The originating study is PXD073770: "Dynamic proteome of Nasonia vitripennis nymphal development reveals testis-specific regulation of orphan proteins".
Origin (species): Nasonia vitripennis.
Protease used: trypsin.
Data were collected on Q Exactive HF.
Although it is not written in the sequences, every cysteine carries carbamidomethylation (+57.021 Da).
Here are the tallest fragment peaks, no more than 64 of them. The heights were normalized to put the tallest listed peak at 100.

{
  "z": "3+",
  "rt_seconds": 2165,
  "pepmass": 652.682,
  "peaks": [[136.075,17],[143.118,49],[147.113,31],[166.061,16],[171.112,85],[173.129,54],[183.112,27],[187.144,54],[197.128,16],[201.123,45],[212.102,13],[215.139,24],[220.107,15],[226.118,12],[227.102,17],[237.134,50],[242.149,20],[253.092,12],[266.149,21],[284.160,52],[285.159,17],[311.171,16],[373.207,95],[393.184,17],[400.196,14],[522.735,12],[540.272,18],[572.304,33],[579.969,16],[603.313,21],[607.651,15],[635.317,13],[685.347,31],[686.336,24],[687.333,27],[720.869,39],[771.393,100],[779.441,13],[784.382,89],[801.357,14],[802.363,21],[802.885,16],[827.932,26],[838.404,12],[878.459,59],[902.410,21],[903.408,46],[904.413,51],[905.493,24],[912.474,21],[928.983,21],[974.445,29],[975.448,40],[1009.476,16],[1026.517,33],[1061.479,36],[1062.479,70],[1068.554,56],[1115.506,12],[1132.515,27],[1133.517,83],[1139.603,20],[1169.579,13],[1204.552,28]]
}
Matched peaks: 147.113 -> y1 +K, 373.207 -> y3 +PE, 572.304 -> y5 +AQ, 687.333 -> y6 +D, 784.382 -> y7 +P, 912.474 -> y8 +K, 1026.517 -> y9 +N, 1139.603 -> y10 +L, 685.347 -> y12 2+ +TE, 720.869 -> y13 2+ +A, 771.393 -> y14 2+ +T, 827.932 -> y15 2+ +I, 878.459 -> y16 2+ +T, 928.983 -> y17 2+ +T, 201.123 -> b2 +VT, 183.112 -> b2-H2O, 284.160 -> b3-H2O, 173.129 -> a2, 187.144 -> int(TI-CO), 197.128 -> int(TI-H2O), 215.139 -> int(TI), 226.118 -> int(QP), 227.102 -> int(PE)
Peptide: VTTITATELNKPDAQPEK
Confidence in the match: very high, 99%
Molecular formula: C84H142N22O31; Share of listed intensity explained: 45%; Observed mass: 1955.024 Da; Order taken from the database: T7-E8, A14-Q15, P16-E17